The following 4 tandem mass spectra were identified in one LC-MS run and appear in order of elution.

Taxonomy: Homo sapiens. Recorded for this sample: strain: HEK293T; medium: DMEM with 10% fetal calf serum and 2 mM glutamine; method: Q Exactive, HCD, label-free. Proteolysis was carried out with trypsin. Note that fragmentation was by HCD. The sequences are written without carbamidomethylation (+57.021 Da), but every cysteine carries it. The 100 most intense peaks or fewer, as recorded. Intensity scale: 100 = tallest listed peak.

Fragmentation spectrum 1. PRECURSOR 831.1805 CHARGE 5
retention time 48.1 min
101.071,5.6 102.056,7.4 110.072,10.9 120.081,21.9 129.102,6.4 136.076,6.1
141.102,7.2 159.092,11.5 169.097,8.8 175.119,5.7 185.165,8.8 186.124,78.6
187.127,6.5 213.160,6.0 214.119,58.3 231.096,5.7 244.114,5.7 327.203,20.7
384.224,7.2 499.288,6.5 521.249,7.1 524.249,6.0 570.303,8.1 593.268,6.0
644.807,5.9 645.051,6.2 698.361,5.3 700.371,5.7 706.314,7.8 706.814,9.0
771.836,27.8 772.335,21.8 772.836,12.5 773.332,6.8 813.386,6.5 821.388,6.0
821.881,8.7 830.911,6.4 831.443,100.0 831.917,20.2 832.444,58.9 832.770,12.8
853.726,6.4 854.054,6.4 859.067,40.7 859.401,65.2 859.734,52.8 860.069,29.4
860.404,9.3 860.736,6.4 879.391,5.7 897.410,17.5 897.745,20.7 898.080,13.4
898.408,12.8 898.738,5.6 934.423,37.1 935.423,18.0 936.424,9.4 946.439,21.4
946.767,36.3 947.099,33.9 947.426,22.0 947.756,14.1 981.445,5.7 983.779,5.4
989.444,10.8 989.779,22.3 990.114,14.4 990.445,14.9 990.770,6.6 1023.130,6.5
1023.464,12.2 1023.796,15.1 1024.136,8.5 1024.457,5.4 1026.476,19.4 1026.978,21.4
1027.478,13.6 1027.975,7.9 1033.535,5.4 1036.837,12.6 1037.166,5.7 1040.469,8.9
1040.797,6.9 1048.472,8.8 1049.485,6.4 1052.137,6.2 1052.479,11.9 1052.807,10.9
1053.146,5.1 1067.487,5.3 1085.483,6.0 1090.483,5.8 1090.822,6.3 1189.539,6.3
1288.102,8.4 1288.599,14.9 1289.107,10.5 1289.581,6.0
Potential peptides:
- NVLGWQDANSTEFDPTTSHPVVVDMPEHNPGQMGGTMR | 0.99
Modified residues: none | Precursor mass error: +2.2 ppm | Matched intensity: 73%
Explained peaks: 101.071 -> imm Q | 102.056 -> imm E | 110.072 -> imm H | 120.081 -> imm F | 159.092 -> imm W | 175.119 -> y1 | 185.165 -> int(VL-CO) | 186.124 -> a2 | 187.127 -> a2 13C | 213.160 -> int(VL) | 214.119 -> b2 | 231.096 -> int(TE) | 327.203 -> b3 | 384.224 -> b4 | 521.249 -> y5 | 524.249 -> int(PTTSH) | 570.303 -> b5 | 593.268 -> y11 2+ | 698.361 -> b6 | 706.314 -> y13 2+ | 706.814 -> y13 2+ 13C | 771.836 -> y14 2+ | 772.335 -> y14 2+ 13C | 772.836 -> y14 2+ 13C2 | 773.332 -> y14 2+ 13C3 | 813.386 -> b7 | 859.067 -> y24 3+ | 859.401 -> y24 3+ 13C | 859.734 -> y24 3+ 13C2 | 860.069 -> y24 3+ 13C3 | 897.410 -> y25 3+ | 897.745 -> y25 3+ 13C | 898.080 -> y25 3+ 13C2 | 898.408 -> y25 3+ 13C3 | 934.423 -> y9 | 935.423 -> y9 13C | 936.424 -> y9 13C2 | 946.439 -> y26 3+ | 946.767 -> y26 3+ 13C | 947.099 -> y26 3+ 13C2 | 947.426 -> y26 3+ 13C3 | 981.445 -> b9-NH3 | 989.444 -> y27 3+ | 989.779 -> y27 3+ 13C | 990.114 -> y27 3+ 13C2 | 990.445 -> y27 3+ 13C3 | 1023.130 -> y28 3+ | 1023.464 -> y28 3+ 13C | 1023.796 -> y28 3+ 13C2 | 1024.136 -> y28 3+ 13C3 | 1026.476 -> y19 2+ | 1026.978 -> y19 2+ 13C | 1027.478 -> y19 2+ 13C2 | 1027.975 -> y19 2+ 13C3 | 1048.472 -> y10 | 1052.137 -> y29 3+ | 1052.479 -> y29 3+ 13C | 1052.807 -> y29 3+ 13C2 | 1053.146 -> y29 3+ 13C3 | 1067.487 -> b10-H2O | 1090.483 -> b20-H2O 2+ | 1189.539 -> b22-H2O 2+ | 1288.102 -> y24 2+ | 1288.599 -> y24 2+ 13C | 1289.107 -> y24 2+ 13C2

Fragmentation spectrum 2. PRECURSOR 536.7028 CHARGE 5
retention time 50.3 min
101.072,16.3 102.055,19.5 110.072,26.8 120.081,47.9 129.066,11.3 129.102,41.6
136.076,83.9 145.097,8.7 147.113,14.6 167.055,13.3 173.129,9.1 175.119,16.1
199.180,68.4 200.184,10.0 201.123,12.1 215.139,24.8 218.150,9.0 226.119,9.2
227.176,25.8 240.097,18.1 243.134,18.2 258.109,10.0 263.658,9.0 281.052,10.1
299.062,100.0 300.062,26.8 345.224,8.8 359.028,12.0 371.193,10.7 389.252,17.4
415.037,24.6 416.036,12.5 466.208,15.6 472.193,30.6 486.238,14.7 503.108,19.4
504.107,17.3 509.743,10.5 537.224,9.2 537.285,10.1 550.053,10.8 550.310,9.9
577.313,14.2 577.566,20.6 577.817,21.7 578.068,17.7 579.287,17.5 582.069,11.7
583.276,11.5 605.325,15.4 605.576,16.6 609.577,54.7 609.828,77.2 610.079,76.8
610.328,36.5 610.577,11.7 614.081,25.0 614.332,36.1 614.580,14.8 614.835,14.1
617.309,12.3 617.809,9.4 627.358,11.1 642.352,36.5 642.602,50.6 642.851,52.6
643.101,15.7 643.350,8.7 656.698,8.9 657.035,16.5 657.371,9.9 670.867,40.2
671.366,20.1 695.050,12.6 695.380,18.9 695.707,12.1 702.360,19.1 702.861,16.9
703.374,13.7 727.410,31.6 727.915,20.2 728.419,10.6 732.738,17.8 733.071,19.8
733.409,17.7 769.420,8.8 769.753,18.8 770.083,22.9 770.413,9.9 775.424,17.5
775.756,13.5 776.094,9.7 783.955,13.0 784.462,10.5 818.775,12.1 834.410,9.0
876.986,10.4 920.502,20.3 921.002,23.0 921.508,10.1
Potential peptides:
- ILEQIDKSGELISLREEVTHLTR | 0.90
Modified residues: none | Precursor mass error: +6.5 ppm | Matched intensity: 29%
Explained peaks: 101.072 -> imm Q | 102.055 -> imm E | 110.072 -> imm H | 175.119 -> y1 | 199.180 -> a2 | 200.184 -> a2 13C | 227.176 -> b2 | 263.658 -> y4 2+ | 371.193 -> int(LEQ) | 389.252 -> y3 | 605.325 -> b11-NH3 2+ | 627.358 -> y5 | 656.698 -> y17 3+ | 657.035 -> y17 3+ 13C | 657.371 -> y17 3+ 13C2 | 670.867 -> y11 2+ | 671.366 -> y11 2+ 13C | 695.050 -> y18 3+ | 695.380 -> y18 3+ 13C | 727.410 -> y12 2+ | 727.915 -> y12 2+ 13C | 728.419 -> y12 2+ 13C2 | 732.738 -> y19 3+ | 733.071 -> y19 3+ 13C | 733.409 -> y19 3+ 13C2 | 775.424 -> y20 3+ | 775.756 -> y20 3+ 13C | 776.094 -> y20 3+ 13C2 | 783.955 -> y13 2+ | 784.462 -> y13 2+ 13C | 876.986 -> y15 2+ | 920.502 -> y16 2+ | 921.002 -> y16 2+ 13C | 921.508 -> y16 2+ 13C2

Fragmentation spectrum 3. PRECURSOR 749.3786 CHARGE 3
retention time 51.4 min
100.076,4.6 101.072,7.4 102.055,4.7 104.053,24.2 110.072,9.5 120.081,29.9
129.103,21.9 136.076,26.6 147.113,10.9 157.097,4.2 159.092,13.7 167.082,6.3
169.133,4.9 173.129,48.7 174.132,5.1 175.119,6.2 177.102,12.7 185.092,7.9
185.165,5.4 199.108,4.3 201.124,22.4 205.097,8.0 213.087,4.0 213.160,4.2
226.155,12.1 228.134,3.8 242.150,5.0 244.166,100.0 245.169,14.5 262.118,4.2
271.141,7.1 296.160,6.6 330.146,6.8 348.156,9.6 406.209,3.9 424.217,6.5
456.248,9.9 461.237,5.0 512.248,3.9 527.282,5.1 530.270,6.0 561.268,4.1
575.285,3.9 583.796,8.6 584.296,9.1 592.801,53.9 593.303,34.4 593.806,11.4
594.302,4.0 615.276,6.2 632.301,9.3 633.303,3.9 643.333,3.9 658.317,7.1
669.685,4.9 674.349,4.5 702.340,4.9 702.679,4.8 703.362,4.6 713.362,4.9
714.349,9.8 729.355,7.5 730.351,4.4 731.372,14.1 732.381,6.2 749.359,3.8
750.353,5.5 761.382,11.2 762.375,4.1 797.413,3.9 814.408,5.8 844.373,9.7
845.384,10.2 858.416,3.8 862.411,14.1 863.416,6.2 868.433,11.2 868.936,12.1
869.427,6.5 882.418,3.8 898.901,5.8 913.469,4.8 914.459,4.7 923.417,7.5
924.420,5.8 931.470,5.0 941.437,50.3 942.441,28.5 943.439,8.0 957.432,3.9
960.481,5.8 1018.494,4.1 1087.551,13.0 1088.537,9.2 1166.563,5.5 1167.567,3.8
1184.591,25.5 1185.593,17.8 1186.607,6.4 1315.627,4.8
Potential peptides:
- SLPSYLNGVMPPTQSFAPDPK | 0.99
Modified residues: none | Precursor mass error: +2.3 ppm | Matched intensity: 63%
Explained peaks: 101.072 -> imm Q | 104.053 -> imm M | 120.081 -> imm F | 129.103 -> y1-H2O | 136.076 -> imm Y | 147.113 -> y1 | 157.097 -> int(GV) | 167.082 -> int(PS-H2O) | 173.129 -> a2 | 174.132 -> a2 13C | 185.092 -> int(PS) | 199.108 -> int(PT) | 201.124 -> b2 | 213.087 -> int(PD) | 226.155 -> y2-H2O | 228.134 -> int(LN) | 244.166 -> y2 | 245.169 -> y2 13C | 271.141 -> int(NGV) | 296.160 -> int(PPT) | 330.146 -> int(PSY-H2O) | 348.156 -> int(PSY) | 424.217 -> int(PPTQ) | 456.248 -> y4 | 461.237 -> int(LPSY) | 527.282 -> y5 | 530.270 -> b5-H2O | 561.268 -> int(PTQSF) | 575.285 -> int(PSYLN) | 583.796 -> y11-H2O 2+ | 584.296 -> y11-NH3 2+ | 592.801 -> y11 2+ | 593.303 -> y11 2+ 13C | 593.806 -> y11 2+ 13C2 | 594.302 -> y11 2+ 13C3 | 632.301 -> int(PSYLNG) | 633.303 -> int(PSYLNG) 13C | 643.333 -> b6-H2O | 658.317 -> y12 2+ | 674.349 -> y6 | 761.382 -> y7 | 814.408 -> b8-H2O | 913.469 -> b9-H2O | 914.459 -> b9-NH3 | 1087.551 -> y10 | 1166.563 -> y11-H2O | 1167.567 -> y11-H2O 13C | 1184.591 -> y11 | 1185.593 -> y11 13C | 1186.607 -> y11 13C2 | 1315.627 -> y12

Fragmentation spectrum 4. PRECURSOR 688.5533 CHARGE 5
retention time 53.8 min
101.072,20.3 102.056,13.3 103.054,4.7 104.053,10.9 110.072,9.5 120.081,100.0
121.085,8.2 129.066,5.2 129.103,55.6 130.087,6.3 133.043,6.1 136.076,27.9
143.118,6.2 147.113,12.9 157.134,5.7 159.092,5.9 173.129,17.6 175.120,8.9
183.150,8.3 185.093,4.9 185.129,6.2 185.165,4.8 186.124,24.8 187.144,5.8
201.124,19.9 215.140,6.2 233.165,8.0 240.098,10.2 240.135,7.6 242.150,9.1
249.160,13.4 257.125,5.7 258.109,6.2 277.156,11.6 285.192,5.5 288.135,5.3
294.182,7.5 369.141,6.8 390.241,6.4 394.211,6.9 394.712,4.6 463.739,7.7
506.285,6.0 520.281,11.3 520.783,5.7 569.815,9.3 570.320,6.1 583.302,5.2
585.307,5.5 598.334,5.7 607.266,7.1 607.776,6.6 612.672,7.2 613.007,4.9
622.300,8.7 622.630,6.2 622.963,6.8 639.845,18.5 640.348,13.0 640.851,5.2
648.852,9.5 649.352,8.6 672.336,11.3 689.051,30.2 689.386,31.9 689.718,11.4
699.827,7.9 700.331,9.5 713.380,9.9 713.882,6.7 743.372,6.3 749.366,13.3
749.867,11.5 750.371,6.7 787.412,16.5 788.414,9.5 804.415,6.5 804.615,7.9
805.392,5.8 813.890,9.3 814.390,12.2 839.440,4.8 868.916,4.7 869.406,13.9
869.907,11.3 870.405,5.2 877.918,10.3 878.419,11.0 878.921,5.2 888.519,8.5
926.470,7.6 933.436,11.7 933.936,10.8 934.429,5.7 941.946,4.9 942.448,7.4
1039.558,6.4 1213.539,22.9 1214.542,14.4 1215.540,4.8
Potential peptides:
- LSGSARPQELVGTFIQQEVGKPEDEASGSFFK | 0.99
Modified residues: none | Precursor mass error: +5.8 ppm | Matched intensity: 65%
Explained peaks: 101.072 -> imm Q | 102.056 -> imm E | 120.081 -> imm F | 121.085 -> imm F 13C | 129.103 -> y1-H2O | 130.087 -> y1-NH3 | 147.113 -> y1 | 173.129 -> a2 | 186.124 -> int(GK) | 201.124 -> b2 | 240.098 -> int(QE-H2O) | 240.135 -> b3-H2O | 242.150 -> int(IQ) | 257.125 -> int(QQ) | 258.109 -> int(QE) | 277.156 -> y2-NH3 | 285.192 -> int(VGK) | 294.182 -> y2 | 463.739 -> b9 2+ | 520.281 -> b10 2+ | 520.783 -> b10 2+ 13C | 569.815 -> b11 2+ | 570.320 -> b11 2+ 13C | 585.307 -> y5 | 639.845 -> b13-H2O 2+ | 640.348 -> b13-H2O 2+ 13C | 640.851 -> b13-H2O 2+ 13C2 | 648.852 -> b13 2+ | 649.352 -> b13 2+ 13C | 672.336 -> y6 | 699.827 -> y13 2+ | 700.331 -> y13 2+ 13C | 713.380 -> b14-H2O 2+ | 713.882 -> b14-H2O 2+ 13C | 743.372 -> y7 | 749.366 -> y14 2+ | 749.867 -> y14 2+ 13C | 750.371 -> y14 2+ 13C2 | 813.890 -> y15 2+ | 814.390 -> y15 2+ 13C | 868.916 -> y16-H2O 2+ | 869.406 -> y16-NH3 2+ | 869.907 -> y16-NH3 2+ 13C | 870.405 -> y16-NH3 2+ 13C2 | 877.918 -> y16 2+ | 878.419 -> y16 2+ 13C | 878.921 -> y16 2+ 13C2 | 926.470 -> b9 | 933.436 -> y17-NH3 2+ | 933.936 -> y17-NH3 2+ 13C | 934.429 -> y17-NH3 2+ 13C2 | 941.946 -> y17 2+ | 942.448 -> y17 2+ 13C | 1039.558 -> b10 | 1213.539 -> y11 | 1214.542 -> y11 13C | 1215.540 -> y11 13C2